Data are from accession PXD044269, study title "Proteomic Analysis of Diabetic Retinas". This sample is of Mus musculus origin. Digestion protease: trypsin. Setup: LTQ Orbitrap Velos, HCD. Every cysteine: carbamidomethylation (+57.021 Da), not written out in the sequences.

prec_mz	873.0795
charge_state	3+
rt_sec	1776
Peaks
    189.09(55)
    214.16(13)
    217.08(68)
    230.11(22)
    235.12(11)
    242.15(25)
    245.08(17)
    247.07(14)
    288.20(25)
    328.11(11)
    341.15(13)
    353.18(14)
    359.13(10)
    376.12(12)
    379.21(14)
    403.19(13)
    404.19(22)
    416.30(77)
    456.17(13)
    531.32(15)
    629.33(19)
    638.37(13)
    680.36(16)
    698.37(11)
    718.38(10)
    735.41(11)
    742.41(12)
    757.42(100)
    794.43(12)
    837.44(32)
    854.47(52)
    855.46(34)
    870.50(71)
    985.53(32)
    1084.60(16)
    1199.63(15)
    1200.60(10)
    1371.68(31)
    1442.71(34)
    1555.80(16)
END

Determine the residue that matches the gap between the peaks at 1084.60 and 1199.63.
Taking the difference yields 115.03, in agreement with aspartate (D), residue mass 115.03.

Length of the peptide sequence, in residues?
It contains 23 residues.

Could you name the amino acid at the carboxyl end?
Lysine, i.e. K.

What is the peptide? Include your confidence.
SEMDETQIQLAGDDVDLPEDLRK [near certain]

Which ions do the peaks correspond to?
416.30 is y3+; 531.32 is y4+; 757.42 is y6+; 379.21 is y6++; 870.50 is y7+; 985.53 is y8+; 1084.60 is y9+; 1199.63 is y10+; 1371.68 is y12+; 1442.71 is y13+; 1555.80 is y14+; 217.08 is b2+; 189.09 is a2+; 214.16 is internal QI-CO; 230.11 is internal TQ; 242.15 is internal QI; 245.08 is internal DE; 247.07 is internal MD; 376.12 is internal EMD